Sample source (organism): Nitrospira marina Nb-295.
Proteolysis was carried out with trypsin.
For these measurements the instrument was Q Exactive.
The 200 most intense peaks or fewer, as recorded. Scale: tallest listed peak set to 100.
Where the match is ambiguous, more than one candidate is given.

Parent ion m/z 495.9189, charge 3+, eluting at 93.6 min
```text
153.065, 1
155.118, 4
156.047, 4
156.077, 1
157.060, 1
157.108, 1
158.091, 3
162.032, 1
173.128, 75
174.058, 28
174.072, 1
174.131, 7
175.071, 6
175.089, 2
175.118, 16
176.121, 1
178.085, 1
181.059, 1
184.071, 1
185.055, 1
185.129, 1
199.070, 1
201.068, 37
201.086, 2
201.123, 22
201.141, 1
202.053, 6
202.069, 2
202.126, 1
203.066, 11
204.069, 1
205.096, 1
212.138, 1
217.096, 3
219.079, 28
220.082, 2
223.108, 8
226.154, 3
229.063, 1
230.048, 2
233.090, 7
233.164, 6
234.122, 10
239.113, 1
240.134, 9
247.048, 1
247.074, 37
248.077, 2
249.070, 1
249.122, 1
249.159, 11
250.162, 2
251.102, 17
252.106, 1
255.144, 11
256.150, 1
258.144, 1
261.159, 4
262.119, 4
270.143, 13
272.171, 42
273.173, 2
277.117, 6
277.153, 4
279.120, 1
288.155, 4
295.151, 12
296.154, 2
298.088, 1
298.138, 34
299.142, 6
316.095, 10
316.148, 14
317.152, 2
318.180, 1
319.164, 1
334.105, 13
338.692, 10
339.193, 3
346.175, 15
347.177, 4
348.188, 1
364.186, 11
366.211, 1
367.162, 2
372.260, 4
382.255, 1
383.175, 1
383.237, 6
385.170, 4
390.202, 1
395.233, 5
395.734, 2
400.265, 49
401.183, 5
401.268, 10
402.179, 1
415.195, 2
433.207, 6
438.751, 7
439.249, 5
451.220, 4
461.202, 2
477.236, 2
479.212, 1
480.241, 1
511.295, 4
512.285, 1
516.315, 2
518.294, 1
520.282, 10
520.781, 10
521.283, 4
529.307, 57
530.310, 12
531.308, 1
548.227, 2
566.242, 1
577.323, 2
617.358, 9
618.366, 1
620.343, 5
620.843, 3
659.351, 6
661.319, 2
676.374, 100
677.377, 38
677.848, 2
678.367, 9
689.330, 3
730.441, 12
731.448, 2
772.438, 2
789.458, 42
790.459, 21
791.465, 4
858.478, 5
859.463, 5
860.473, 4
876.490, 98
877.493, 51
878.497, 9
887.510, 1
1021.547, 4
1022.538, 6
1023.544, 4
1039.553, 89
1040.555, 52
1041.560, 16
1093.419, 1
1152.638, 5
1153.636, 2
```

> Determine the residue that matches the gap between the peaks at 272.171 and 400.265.
The difference is 128.094, which corresponds to lysine (K), residue mass 128.095.

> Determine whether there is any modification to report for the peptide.
Yes. Present: oxidation on M1.

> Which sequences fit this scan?
M[+15.9949]EGVYTLFEKPR (prob. 0.99)

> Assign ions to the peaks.
175.118 y1, 272.171 y2, 400.265 y3, 529.307 y4, 676.374 y5, 338.692 y5^2+, 789.458 y6, 395.233 y6^2+, 1152.638 y9, 334.105 b3, 157.108 y1-18, 158.091 y1-17, 255.144 y2-17, 382.255 y3-18, 383.237 y3-17, 511.295 y4-18, 512.285 y4-17, 659.351 y5-17, 772.438 y6-17, 316.095 b3-18, 346.175 internal VYT-18, 364.186 internal VYT, 390.202 internal LFE, 518.294 internal LFEK, 176.121 y1 M+1, 256.150 y2-17 M+1, 273.173 y2 M+1, 339.193 y5^2+ M+1, 347.177 internal VYT-18 M+1, 395.734 y6^2+ M+1, 401.268 y3 M+1, 530.310 y4 M+1, 531.308 y4 M+2, 677.377 y5 M+1, 790.459 y6 M+1, 791.465 y6 M+2, 1153.636 y9 M+1